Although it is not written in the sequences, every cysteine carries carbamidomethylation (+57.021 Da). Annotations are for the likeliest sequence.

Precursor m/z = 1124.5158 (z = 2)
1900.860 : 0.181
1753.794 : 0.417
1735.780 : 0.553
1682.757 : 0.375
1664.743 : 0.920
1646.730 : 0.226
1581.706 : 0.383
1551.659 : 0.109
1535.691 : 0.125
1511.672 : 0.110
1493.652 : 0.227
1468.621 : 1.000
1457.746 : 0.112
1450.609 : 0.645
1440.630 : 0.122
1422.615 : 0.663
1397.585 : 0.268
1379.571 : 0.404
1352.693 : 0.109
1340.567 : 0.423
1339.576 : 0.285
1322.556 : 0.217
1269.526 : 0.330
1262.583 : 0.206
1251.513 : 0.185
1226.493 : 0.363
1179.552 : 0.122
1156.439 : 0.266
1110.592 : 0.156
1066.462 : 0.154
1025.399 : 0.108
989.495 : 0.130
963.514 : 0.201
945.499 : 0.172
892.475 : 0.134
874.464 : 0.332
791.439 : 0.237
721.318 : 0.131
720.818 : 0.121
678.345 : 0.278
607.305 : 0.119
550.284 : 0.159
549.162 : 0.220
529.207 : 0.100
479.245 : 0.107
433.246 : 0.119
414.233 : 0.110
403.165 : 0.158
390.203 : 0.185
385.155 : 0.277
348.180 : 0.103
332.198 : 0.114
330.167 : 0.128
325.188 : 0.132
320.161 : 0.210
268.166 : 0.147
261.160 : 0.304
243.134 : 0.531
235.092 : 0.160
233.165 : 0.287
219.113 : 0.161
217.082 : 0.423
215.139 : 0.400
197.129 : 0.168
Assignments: b14+ = 1468.621, b16-H2O+ = 1664.743, b14-H2O+ = 1450.609, b17-H2O+ = 1735.780, b2+ = 243.134, y2-H2O+ = 217.082, b12+ = 1340.567, b17+ = 1753.794, b13-H2O+ = 1379.571, a2+ = 215.139, b15+ = 1581.706, b16+ = 1682.757, b11+ = 1269.526, internal FL = 261.160, internal FL-CO = 233.165, b3-H2O+ = 385.155, b13+ = 1397.585, b10+ = 1156.439, b12-H2O+ = 1322.556, internal TAF = 320.161, internal FLE = 390.203, b11-H2O+ = 1251.513, b18+ = 1900.860, internal AF = 219.113, y2+ = 235.092, internal PHMLA = 550.284, b3+ = 403.165, y3-H2O+ = 330.167, a14+ = 1440.630, internal PHMLAG = 607.305, internal LTAF = 433.246, internal AFL = 332.198, y14+ = 1457.746, b9+ = 1025.399, internal PHML = 479.245, y3+ = 348.180, b5-H2O+ = 529.207
Suggested sequence: ELCGSEDPHMLAGALTAFLES
Confidence: 99%
PTMs: only the fixed ones
Elemental formula: C96H150N24O34S2
Bond coverage: 14 of 20
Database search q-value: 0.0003
Protein match: Probable M18 family aminopeptidase 2 (apeB, A0ABY3Z2E8)
Taxon: Streptomyces rimosus
Observed mass: 2247.017 Da
Order not shown by the fragments: E1-L2, G4-D7, P8-H9, E20-S21

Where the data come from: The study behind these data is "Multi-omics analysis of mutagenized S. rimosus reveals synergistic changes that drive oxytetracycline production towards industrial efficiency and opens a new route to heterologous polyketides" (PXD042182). Source organism: Streptomyces rimosus subsp. rimosus. The sample was digested using trypsin. Run on Q Exactive HF. Charge deconvolution was applied to those fragments whose charge was readable.